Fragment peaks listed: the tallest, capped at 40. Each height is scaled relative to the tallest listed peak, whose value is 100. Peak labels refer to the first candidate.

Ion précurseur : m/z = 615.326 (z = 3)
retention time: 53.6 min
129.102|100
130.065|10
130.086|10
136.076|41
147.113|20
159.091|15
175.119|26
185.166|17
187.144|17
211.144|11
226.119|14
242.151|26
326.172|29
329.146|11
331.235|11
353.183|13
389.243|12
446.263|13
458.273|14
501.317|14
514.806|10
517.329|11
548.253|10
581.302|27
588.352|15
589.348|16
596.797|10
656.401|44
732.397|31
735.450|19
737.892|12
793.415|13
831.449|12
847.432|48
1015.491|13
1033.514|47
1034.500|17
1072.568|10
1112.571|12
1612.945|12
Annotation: 159.091 (imm. W), 175.119 (y1), 242.151 (b3), 329.146 (internal QEA), 353.183 (b4-NH3), 501.317 (y5), 581.302 (y11^2), 588.352 (y6), 732.397 (y8), 737.892 (y14^2), 793.415 (y15-NH3^2), 847.432 (y9), 1015.491 (y10-H2O), 1033.514 (y10), 1112.571 (b10)
Ranking:
* GALQEAIKWDGSSGGVIR (very high, 99%)
PTMs: none; Molecular formula: C80H130N24O26; Calculated monoisotopic mass: 1842.9588 Da; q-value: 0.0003; Source protein: Proteasome subunit beta (ASPBRDRAFT_48699, A0A1L9U500); Location: 188-205; Protein's organism: Aspergillus brasiliensis; Residues the ladder does not order: G1-L3, E5-I7, G11-S12, G14-I17

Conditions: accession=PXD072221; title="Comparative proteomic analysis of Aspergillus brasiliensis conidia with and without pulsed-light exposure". The sample analysed here came from Aspergillus brasiliensis CBS 101740. Sample details: strain: CBS 101740; material: conidia; treatment: pulsed light; dose: 1.24 J/cm2. Proteolytic enzyme: trypsin. Mass spectrometer used: Q Exactive HF.